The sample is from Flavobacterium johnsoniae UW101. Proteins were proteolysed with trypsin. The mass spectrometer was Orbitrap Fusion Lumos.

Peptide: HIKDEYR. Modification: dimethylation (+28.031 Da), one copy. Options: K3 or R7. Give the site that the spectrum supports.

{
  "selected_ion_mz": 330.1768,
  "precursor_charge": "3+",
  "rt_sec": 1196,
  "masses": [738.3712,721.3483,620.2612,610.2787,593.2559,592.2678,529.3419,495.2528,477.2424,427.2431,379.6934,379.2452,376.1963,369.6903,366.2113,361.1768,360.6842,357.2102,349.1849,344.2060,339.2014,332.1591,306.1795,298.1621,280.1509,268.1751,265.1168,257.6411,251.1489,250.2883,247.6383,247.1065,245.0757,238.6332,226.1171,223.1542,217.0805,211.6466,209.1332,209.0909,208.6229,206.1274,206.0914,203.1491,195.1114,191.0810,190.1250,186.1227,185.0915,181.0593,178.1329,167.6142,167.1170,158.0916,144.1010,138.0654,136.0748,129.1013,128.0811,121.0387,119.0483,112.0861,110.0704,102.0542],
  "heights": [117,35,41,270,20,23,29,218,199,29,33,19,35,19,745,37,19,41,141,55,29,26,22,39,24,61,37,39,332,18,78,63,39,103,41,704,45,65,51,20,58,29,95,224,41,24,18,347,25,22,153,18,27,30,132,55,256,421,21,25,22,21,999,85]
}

Localization to R7 is in line with y1 at 203.1491, y2 at 366.2113 and y4 at 610.2787; localization to K3 is not. Result: site R7, HIKDEYR[+28.0313].

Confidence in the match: 90%
Fragment annotation: 203.1491 [y1]; 366.2113 [y2]; 495.2528 [y3]; 610.2787 [y4]; 738.3712 [y5]; 369.6903 [y5++]; 251.1489 [b2]; 379.2452 [b3]; 190.1250 [b3++]; 247.6383 [b4++]; 186.1227 [y1-NH3]; 349.1849 [y2-NH3]; 592.2678 [y4-H2O]; 593.2559 [y4-NH3]; 721.3483 [y5-NH3]; 360.6842 [y5-H2O++]; 361.1768 [y5-NH3++]; 477.2424 [b4-NH3]; 238.6332 [b4-H2O++]; 223.1542 [a2]; 217.0805 [int. DE-CO]; 245.0757 [int. DE]; 357.2102 [int. IKD]; 102.0542 [Imm-E]; 110.0704 [Imm-H]; 136.0748 [Imm-Y]